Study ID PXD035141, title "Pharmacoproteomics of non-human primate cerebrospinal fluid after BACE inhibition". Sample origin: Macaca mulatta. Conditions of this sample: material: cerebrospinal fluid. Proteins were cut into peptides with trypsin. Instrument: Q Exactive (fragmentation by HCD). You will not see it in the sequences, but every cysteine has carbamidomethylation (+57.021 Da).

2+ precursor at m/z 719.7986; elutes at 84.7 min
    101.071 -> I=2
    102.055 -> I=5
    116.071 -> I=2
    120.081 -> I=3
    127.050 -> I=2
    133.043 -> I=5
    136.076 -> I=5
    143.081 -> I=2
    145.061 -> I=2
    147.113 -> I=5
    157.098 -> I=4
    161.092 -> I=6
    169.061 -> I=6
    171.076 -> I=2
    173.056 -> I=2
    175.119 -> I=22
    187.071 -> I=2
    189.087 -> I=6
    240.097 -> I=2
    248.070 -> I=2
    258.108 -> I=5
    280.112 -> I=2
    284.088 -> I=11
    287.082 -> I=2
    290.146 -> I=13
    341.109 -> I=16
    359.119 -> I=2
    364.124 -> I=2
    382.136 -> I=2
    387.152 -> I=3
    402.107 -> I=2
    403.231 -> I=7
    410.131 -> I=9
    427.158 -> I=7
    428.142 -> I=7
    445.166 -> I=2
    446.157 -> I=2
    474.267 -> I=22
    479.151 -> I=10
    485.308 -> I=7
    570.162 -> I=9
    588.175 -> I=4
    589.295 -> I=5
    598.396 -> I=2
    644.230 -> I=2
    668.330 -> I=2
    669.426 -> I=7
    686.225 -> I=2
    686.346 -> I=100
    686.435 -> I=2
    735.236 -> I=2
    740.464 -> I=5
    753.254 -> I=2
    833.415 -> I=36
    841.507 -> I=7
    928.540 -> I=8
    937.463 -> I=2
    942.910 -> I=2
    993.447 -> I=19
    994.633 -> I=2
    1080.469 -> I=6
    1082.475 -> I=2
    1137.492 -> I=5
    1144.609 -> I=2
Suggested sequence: EGDGSCFPDAIDR
Estimated confidence: secure
Chemical formula: C58H87N17O24S
Explained intensity: 69%
Backbone bonds with an ion: 11 of 12
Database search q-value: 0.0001
Order not shown by the fragments: E1-G2
Matched peaks: a1 (102.055), Imm-F (120.081), int. GS-18 (127.050), Imm-C(cam) (133.043), int. GS (145.061), b2-18 (169.061), int. GD (173.056), y1 (175.119), b2 (187.071), int. SC (248.070), b3-18 (284.088), y2 (290.146), b4-18 (341.109), b4 (359.119), y3 (403.231), b5-18 (428.142), b5 (446.157), y4 (474.267), b6-18 (588.175), y5 (589.295), y6-18 (668.330), y6 (686.346), b7-18 (735.236), b7 (753.254), y7 (833.415), y8 (993.447), y9 (1080.469), y10 (1137.492)